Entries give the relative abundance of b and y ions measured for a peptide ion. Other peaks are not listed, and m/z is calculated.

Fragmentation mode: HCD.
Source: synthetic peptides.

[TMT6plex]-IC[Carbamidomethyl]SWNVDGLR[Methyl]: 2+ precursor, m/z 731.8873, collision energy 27
peak 189.13 31 [y1]
peak 302.22 2 [y2]
peak 343.25 17 [b1]
peak 359.24 100 [y3]
peak 474.27 2 [y4]
peak 503.28 5 [b2]
peak 590.32 3 [b3]
peak 687.38 1 [y6]
peak 776.40 2 [b4]
peak 873.46 1 [y7]
peak 890.44 2 [b5]
peak 960.49 2 [y8]
peak 989.51 2 [b6]
peak 1104.53 26 [b7]
peak 1120.52 7 [y9]
peak 1161.56 2 [b8]
peak 1274.64 6 [b9]

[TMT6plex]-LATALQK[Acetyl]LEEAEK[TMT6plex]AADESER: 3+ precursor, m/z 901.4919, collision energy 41
peak 175.12 55 [y1]
peak 304.16 6 [y2]
peak 343.25 64 [b1]
peak 391.19 35 [y3]
peak 414.29 49 [b2]
peak 499.32 15 [b7++]
peak 515.34 47 [b3]
peak 520.24 100 [y4]
peak 567.80 19 [y8++]
peak 586.38 77 [b4]
peak 632.32 6 [y9++]
peak 635.26 10 [y5]
peak 667.84 16 [y10++]
peak 699.46 52 [b5]
peak 706.30 13 [y6]
peak 732.36 10 [y11++]
peak 777.34 20 [y7]
peak 796.88 5 [y12++]
peak 827.52 43 [b6]
peak 853.43 8 [y13++]
peak 938.48 5 [y14++]
peak 963.57 6 [b13++]
peak 997.62 22 [b7]
peak 1002.51 3 [y15++]
peak 1034.61 3 [b15++]
peak 1059.05 3 [y16++]
peak 1092.12 5 [b16++]
peak 1094.57 3 [y17++]
peak 1110.71 6 [b8]
peak 1134.60 7 [y8]
peak 1145.09 4 [y18++]
peak 1180.61 6 [y19++]
peak 1239.75 4 [b9]
peak 1263.64 5 [y9]
peak 1264.68 4 [b19++]
peak 1334.67 8 [y10]
peak 1368.79 4 [b10]
peak 1463.72 6 [y11]
peak 1592.76 6 [y12]
peak 1705.84 5 [y13]

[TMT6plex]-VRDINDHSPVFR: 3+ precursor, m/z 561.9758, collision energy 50
peak 175.12 83 [y1]
peak 243.17 12 [b2++]
peak 259.66 1 [y4++]
peak 300.69 41 [b3++]
peak 322.19 14 [y2]
peak 329.24 19 [b1]
peak 357.23 3 [b4++]
peak 414.25 23 [b5++]
peak 421.26 6 [y3]
peak 429.22 1 [y7++]
peak 471.76 100 [b6++]
peak 485.34 4 [b2]
peak 518.31 47 [y4]
peak 540.29 13 [b7++]
peak 583.81 4 [b8++]
peak 600.37 9 [b3]
peak 605.34 28 [y5]
peak 632.34 2 [b9++]
peak 678.34 5 [y11++]
peak 742.40 25 [y6]
peak 827.49 7 [b5]
peak 857.43 3 [y7]
peak 942.52 14 [b6]
peak 971.47 3 [y8]
peak 1084.55 2 [y9]
peak 1199.58 1 [y10]

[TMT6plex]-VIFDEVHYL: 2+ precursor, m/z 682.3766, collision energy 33
peak 295.17 16 [y2]
peak 329.24 13 [b1]
peak 432.22 32 [y3]
peak 442.32 10 [b2]
peak 531.29 5 [y4]
peak 535.30 100 [b7++]
peak 589.39 5 [b3]
peak 616.83 16 [b8++]
peak 660.34 2 [y5]
peak 704.42 25 [b4]
peak 833.46 63 [b5]
peak 932.53 92 [b6]
peak 1069.59 3 [b7]

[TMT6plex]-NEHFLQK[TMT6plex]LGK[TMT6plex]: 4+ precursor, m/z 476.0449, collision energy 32
peak 305.66 67 [b3++]
peak 344.21 4 [b1]
peak 376.28 6 [y1]
peak 379.20 40 [b4++]
peak 433.30 26 [y2]
peak 435.74 8 [b5++]
peak 452.32 40 [y4++]
peak 452.60 18 [b7+++]
peak 473.26 50 [b2]
peak 490.29 4 [b8+++]
peak 499.77 7 [b6++]
peak 516.35 79 [y5++]
peak 546.38 19 [y3]
peak 572.89 100 [y6++]
peak 610.31 58 [b3]
peak 646.43 46 [y7++]
peak 757.38 6 [b4]
peak 870.47 3 [b5]

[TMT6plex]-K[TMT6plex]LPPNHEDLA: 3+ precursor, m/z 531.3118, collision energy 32
peak 203.14 6 [y2]
peak 294.22 6 [b1++]
peak 350.76 13 [b2++]
peak 399.29 3 [b3++]
peak 504.83 100 [b5++]
peak 573.36 23 [b6++]
peak 637.88 6 [b7++]
peak 695.40 16 [b8++]
peak 700.51 6 [b2]

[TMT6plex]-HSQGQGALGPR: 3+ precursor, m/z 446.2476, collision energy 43
peak 175.12 38 [y1]
peak 184.12 35 [b1++]
peak 227.63 12 [b2++]
peak 272.17 13 [y2]
peak 291.66 15 [b3++]
peak 320.17 30 [b4++]
peak 329.19 66 [y3]
peak 367.23 100 [b1]
peak 384.20 7 [b5++]
peak 442.28 44 [y4]
peak 454.26 35 [b2]
peak 513.31 19 [y5]
peak 570.34 65 [y6]
peak 582.32 17 [b3]
peak 639.34 16 [b4]
peak 698.39 6 [y7]
peak 755.42 20 [y8]

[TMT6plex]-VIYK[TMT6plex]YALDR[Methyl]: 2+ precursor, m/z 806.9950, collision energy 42
peak 189.13 100 [y1]
peak 304.16 6 [y2]
peak 329.24 66 [b1]
peak 417.25 3 [y3]
peak 442.32 36 [b2]
peak 481.83 8 [b4++]
peak 488.28 5 [y4]
peak 504.81 2 [y6++]
peak 563.36 9 [b5++]
peak 586.34 3 [y7++]
peak 598.88 13 [b6++]
peak 605.39 18 [b3]
peak 642.88 5 [y8++]
peak 651.35 6 [y5]
peak 655.42 5 [b7++]
peak 712.93 17 [b8++]
peak 962.64 7 [b4]
peak 1008.60 3 [y6]
peak 1125.71 5 [b5]
peak 1171.67 7 [y7]
peak 1196.74 5 [b6]
peak 1284.75 12 [y8]
peak 1309.83 2 [b7]
peak 1424.86 7 [b8]